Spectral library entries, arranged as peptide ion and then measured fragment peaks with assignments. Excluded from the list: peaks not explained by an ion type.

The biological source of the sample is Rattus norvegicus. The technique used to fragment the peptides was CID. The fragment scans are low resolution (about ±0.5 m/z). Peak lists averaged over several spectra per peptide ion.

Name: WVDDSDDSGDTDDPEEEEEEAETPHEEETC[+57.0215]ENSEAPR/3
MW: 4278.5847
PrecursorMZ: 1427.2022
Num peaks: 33
843.00 999 y14++
893.30 491 y15++
957.90 269 y16++
993.50 573 y17++
1048.80 198 y18-H2O++
1058.20 353 y18++
1063.20 272 y9+
1092.30 252 b10+
1122.50 315 y19++
1187.20 290 y20++
1192.40 253 y10+
1242.40 191 y21-H2O++
1251.50 363 y21++
1308.20 452 b12+
1316.00 278 y22++
1321.40 346 y11+
1322.50 188 y11+ isotope
1405.30 251 b13-H2O+
1450.30 199 y12+
1486.60 704 y25++
1544.70 233 b27++
1585.70 191 y27-H2O++
1594.50 598 y27++
1652.60 195 y28++
1680.60 299 y29++
1684.50 668 y14+
1685.50 442 y14+ isotope
1724.20 898 y30++
1782.10 642 y31++
1785.70 241 y15+
1786.70 192 y15+ isotope
1882.80 413 y33++
1998.00 587 y35++
Match probability: 0.99

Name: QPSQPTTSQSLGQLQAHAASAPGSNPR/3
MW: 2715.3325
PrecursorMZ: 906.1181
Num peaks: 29
423.30 26 b4-H2O+
568.40 28 y12++
627.40 302 y6+
628.30 56 y6+ isotope
632.50 44 y13++
698.40 85 y7+
759.40 275 y23+++
781.60 214 y16++
785.40 140 y8+
786.40 35 y8+ isotope
838.20 78 y17++
856.40 148 y9+
857.50 44 y9+ isotope
881.70 164 y18++
922.10 86 b18-H2O++
927.50 87 y10+
928.50 31 y10+ isotope
945.50 51 y19++
957.50 130 b19-H2O++
989.10 256 y20++
1001.00 40 b20-H2O++
1036.60 142 b21-H2O++
1039.50 169 y21++
1064.50 54 y11+
1090.20 31 y22++
1135.50 37 y12+
1138.70 999 y23++
1246.30 268 y25++
1634.80 28 b16-H2O+
Match probability: 0.99

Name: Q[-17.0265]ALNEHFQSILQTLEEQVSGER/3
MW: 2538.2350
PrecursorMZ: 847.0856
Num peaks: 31
343.20 36 y3-H2O+
361.30 317 y3+
430.30 45 y4-H2O+
448.30 247 y4+
547.40 113 y5+
675.40 71 y6+
738.60 94 b13-H2O++
747.40 109 b13++
795.00 255 y14++ or b14-H2O++
804.40 130 y7+
868.40 37 b15++
915.50 46 y8-H2O+
951.40 68 b8+
988.00 33 b17-H2O++
997.00 92 b17++
1010.50 34 a9+
1046.70 999 b18++ or y9+
1081.10 275 b19-H2O++
1090.20 777 b19++
1109.60 40 b20-H2O++
1133.50 52 b10-H2O+
1147.60 33 y10+
1151.40 212 b10+
1152.50 61 b10+ isotope
1183.20 146 b21++
1264.50 92 b11+
1265.60 37 b11+ isotope
1392.60 87 b12+
1393.60 35 b12+ isotope
1606.70 55 b14+
1735.70 32 b15+
Match probability: 0.99

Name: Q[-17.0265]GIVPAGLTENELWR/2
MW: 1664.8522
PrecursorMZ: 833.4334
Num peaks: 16
361.20 43 y2+
381.10 32 b4+
643.50 999 y11++
693.00 101 y12++
717.30 35 y5+
719.20 55 b8+
820.30 21 b9+
824.50 26 precursor-H2O++
947.40 132 y7+
948.50 25 y7+ isotope
1117.50 48 y9+
1118.40 15 y9+ isotope
1285.60 240 y11+
1286.60 66 y11+ isotope
1491.40 86 b14+
1492.50 30 b14+ isotope
Match probability: 0.99

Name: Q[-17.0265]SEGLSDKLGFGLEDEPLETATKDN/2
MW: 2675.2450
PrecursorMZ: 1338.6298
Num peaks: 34
649.40 95 y6+ or b13-H2O++
923.40 281 b9-H2O+
941.50 226 b9+
942.50 81 b9+ isotope
971.40 289 y9-NH3+
972.40 107 y9-NH3+ isotope
980.40 345 b10-H2O+
988.40 355 y9+
989.40 483 y18++
1090.20 74 y20++
1099.50 265 y10-H2O+
1100.50 498 b21++ or y10-NH3+
1117.50 388 y10+
1118.50 177 y10+ isotope
1232.40 147 y11+
1233.50 77 y11+ isotope
1272.80 999 b24++
1514.70 160 y14-NH3+
1515.70 93 y14-NH3+ isotope
1531.50 172 y14+
1532.70 117 y14+ isotope
1541.60 77 b15-H2O+
1559.60 942 b15+
1560.60 627 b15+ isotope
1670.70 80 b16-H2O+
1688.70 237 b16+
1689.60 142 b16+ isotope
1718.70 233 y16-NH3+
1719.60 182 y16-NH3+ isotope
1735.60 243 y16+
1736.70 189 y16+ isotope
1831.70 85 y17-NH3+
1848.80 90 y17+
1849.80 72 y17+ isotope
Match probability: 0.99

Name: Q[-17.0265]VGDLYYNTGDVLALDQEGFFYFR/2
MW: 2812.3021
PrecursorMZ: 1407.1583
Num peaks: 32
485.40 133 y3+
496.20 90 b5+
632.40 246 y4+
659.20 173 b6+
822.20 137 b7+
836.50 271 y6+
837.50 93 y6+ isotope
965.50 132 y7+
1037.30 142 b9+
1093.40 221 y8+
1159.70 248 y19++
1191.40 96 b11-H2O+ or y9-NH3+
1208.50 999 y9+
1291.40 102 b12-NH3+
1308.20 300 b12+
1309.20 194 b12+ isotope
1321.50 485 y10+
1322.60 244 y10+ isotope
1392.50 726 y11+
1393.60 342 y11+ isotope
1492.30 309 b14+
1493.30 220 b14+ isotope
1505.60 393 y12+
1506.60 215 y12+ isotope
1604.80 182 y13+
1776.80 129 y15+
1777.90 102 y15+ isotope
1878.00 92 y16+
1978.00 165 b18+
1978.80 127 b18+ isotope
1992.00 136 y17+
1993.10 133 y17+ isotope
Match probability: 0.99